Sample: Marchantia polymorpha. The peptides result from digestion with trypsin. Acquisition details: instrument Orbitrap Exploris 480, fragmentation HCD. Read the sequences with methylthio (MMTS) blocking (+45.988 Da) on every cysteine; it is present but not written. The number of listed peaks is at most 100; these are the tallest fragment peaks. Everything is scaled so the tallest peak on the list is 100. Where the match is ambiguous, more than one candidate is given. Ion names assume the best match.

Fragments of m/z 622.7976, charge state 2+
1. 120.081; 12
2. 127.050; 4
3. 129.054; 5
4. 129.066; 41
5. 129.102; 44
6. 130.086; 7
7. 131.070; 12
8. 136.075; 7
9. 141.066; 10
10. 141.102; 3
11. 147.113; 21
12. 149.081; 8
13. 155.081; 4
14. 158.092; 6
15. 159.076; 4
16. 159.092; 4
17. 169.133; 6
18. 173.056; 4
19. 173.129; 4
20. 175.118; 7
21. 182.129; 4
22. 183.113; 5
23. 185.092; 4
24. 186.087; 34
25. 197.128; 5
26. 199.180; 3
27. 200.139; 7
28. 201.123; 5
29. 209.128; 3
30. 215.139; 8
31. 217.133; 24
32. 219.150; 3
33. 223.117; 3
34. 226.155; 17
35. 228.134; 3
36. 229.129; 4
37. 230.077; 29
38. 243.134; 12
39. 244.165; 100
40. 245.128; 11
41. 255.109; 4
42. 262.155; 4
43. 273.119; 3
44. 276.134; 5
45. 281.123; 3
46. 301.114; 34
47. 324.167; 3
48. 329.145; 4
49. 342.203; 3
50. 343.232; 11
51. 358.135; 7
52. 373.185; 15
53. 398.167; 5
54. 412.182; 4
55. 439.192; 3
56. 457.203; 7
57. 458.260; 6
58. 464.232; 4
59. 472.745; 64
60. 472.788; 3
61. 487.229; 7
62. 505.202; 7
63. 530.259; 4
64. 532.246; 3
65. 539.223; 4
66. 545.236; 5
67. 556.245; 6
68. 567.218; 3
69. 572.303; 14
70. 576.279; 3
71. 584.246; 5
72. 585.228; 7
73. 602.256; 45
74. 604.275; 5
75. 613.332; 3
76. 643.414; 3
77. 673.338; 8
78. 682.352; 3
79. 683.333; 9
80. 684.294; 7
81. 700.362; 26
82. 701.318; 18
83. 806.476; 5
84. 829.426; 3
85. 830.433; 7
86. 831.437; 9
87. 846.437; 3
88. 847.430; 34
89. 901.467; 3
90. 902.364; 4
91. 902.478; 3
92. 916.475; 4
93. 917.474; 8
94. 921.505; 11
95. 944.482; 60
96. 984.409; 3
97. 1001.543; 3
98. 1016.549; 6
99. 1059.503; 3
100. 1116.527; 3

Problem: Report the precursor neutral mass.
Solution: Taking the proton mass 1.00728 off the m/z and then multiplying by 2 gives 1243.581 Da.

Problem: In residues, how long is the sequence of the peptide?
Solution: The peptide is 12 residues long.

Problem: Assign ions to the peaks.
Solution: y1 (147.113), y2 (244.165), y3 (343.232), y4 (458.260), y5 (572.303), y6 (700.362), y7 (847.430), y8 (944.482), y8++ (472.745), y9 (1059.503), y9++ (530.259), y10 (1116.527), b2 (129.066), b3 (186.087), b4 (301.114), b5 (398.167), b6 (545.236), b9 (902.364), y1-H2O (129.102), y1-NH3 (130.086), y2-H2O (226.155), y6-H2O (682.352), y6-NH3 (683.333), y7-H2O (829.426), y8-NH3++ (464.232), b10-NH3 (984.409), a3 (158.092), a4 (273.119), int(VP-CO) (169.133), int(GD) (173.056), int(VP) (197.128), int(PF-CO) (217.133), int(ND) (230.077), int(PF) (245.128), int(FQ) (276.134), int(NDV) (329.145), int(QND) (358.135), int(PFQ) (373.185), int(QNDV) (457.203), int(PFQN) (487.229), int(FQND) (505.202), int(PFQND) (602.256), imm. F (120.081)

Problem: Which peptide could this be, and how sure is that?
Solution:
1. AGGDPFQNDVPK: 99%

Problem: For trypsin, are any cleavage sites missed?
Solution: It has none.